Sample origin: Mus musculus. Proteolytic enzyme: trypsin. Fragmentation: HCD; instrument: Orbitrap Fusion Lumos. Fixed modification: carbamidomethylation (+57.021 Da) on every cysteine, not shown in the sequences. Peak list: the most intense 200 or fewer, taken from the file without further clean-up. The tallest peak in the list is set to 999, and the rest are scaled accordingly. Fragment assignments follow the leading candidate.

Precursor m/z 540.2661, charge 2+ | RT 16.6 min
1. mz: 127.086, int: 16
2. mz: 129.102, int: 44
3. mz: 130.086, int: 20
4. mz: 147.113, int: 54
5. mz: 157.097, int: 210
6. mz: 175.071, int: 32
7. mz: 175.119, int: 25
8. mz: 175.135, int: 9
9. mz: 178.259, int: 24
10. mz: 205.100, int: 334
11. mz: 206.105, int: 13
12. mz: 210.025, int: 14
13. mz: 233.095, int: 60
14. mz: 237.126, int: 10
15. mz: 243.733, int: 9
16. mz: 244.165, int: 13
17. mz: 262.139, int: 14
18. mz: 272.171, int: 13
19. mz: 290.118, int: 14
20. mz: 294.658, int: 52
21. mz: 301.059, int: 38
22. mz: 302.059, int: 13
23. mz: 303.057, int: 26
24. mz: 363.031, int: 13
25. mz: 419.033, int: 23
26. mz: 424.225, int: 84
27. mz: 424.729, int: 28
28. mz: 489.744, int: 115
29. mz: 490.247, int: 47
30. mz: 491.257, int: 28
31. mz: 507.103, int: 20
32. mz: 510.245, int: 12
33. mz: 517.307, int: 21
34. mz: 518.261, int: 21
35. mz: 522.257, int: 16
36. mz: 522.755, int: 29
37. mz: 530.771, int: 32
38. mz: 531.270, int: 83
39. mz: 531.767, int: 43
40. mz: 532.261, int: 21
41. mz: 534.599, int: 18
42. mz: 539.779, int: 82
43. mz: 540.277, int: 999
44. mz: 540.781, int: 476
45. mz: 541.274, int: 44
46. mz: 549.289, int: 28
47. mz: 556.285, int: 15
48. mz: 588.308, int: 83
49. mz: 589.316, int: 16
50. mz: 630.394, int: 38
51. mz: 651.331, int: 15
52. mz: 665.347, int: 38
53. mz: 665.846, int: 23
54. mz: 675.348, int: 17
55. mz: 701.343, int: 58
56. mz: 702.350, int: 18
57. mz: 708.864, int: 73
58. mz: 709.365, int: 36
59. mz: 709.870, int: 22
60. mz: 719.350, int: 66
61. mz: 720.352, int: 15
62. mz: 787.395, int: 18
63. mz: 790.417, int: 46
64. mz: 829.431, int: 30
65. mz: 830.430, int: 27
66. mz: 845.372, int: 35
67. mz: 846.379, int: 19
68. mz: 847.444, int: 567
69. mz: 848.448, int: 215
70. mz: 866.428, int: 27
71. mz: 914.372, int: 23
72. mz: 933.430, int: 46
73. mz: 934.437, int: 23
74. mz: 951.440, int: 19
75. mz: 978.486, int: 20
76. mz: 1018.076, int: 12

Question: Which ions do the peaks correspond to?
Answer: y1 +K 147.113 | y2 +D 262.139 | y4 +RV 517.307 | y5 +I 630.394 | y6 +C 790.417 | y7 +G 847.444 | y7^2 424.225 | y8 +M 978.486 | y8^2 489.744 | b2 +TM 233.095 | b3 +G 290.118 | b8 933.430 | y1-H2O 129.102 | y1-NH3 130.086 | y7-H2O 829.431 | a2 205.100 | prec-H2O^2 531.270 | a2 isotope 206.105 | y7^2 isotope 424.729 | y8^2 isotope 490.247 | prec-H2O^2 isotope 531.767 | y7-H2O isotope 830.430 | y7 isotope 848.448 | b8 isotope 934.437

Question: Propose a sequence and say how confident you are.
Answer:
1) TMGCIRVDK [fairly confident]

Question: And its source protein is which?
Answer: AP-1 complex subunit beta-1 (Ap1b1, O35643), residues 109 to 117; number of other genes with the same peptide: 1.